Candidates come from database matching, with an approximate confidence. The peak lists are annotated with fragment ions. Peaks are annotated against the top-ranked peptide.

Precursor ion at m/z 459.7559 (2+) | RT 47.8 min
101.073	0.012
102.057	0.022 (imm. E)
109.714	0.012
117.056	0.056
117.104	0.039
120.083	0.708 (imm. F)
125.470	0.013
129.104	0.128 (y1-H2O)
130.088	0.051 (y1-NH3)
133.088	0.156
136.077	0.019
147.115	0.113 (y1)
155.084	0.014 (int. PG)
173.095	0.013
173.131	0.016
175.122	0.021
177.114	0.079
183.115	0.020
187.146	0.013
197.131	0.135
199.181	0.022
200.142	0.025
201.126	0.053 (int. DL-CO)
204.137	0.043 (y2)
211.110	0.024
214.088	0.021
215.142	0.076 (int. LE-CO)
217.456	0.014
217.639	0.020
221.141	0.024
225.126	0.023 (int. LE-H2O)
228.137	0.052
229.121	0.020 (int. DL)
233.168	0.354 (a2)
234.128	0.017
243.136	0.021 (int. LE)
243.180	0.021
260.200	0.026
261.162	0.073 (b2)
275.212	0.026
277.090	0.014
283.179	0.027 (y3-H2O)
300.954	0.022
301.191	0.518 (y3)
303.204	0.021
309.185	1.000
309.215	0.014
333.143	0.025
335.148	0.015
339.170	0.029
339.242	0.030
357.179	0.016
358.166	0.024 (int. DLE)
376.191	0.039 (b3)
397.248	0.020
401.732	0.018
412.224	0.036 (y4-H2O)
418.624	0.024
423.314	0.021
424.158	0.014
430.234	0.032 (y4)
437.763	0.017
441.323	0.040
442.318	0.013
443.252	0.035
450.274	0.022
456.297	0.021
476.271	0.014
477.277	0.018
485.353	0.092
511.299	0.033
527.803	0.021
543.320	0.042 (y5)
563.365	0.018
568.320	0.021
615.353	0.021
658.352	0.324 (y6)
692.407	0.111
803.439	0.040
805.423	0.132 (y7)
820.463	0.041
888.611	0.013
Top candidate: LFDLEPGK, secure
Modifications: none; Formula: C43H67N9O13; Calculated monoisotopic mass: 917.4858 Da; Error: +12.4 ppm; Explained intensity: 51%; Bond coverage: 7 of 7; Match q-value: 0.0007; Protein match: FtsX-like permease family protein (RAK27_01070, A0AAW9K4I5); Position in protein: 870-877; Organism: Carnobacterium maltaromaticum; Residues the ladder does not order: none

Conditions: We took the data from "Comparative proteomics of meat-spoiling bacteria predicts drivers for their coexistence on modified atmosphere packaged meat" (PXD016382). Conditions of this sample: material: bacterial cells; medium: meat simulation medium; time: exponential growth phase. Digest: trypsin. Instrument = Q Exactive HF-X; fragmentation = HCD.